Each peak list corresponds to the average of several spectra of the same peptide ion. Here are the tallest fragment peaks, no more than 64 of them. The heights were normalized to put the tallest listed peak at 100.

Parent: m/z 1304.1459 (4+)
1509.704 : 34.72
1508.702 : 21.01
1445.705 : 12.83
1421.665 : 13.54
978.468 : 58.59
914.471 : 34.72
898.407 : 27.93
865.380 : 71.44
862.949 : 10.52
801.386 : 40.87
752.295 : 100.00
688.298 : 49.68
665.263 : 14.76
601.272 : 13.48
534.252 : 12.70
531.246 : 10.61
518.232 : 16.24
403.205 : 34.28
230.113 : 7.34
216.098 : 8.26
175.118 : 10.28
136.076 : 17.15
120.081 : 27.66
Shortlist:
1. VDLQAKLDNLQQEIDFLTALYQAELSQM[+15.9949]QTQISETNVILSM[+15.9949]DNNR - possible
Fragment matches:
mz,ion
120.081,immonium F
136.076,immonium Y
175.118,y1
216.098,internal SQ
230.113,internal QT
403.205,y3
518.232,y4
601.272,y5-CH4SO
665.263,y5
688.298,y6-CH4SO
752.295,y6
801.386,y7-CH4SO
865.380,y7
914.471,y8-CH4SO
978.468,y8
1421.665,y12
1508.702,y13
1509.704,y13 iso1

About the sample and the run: In terms of species, the sample is from Homo sapiens. Fragmented by HCD.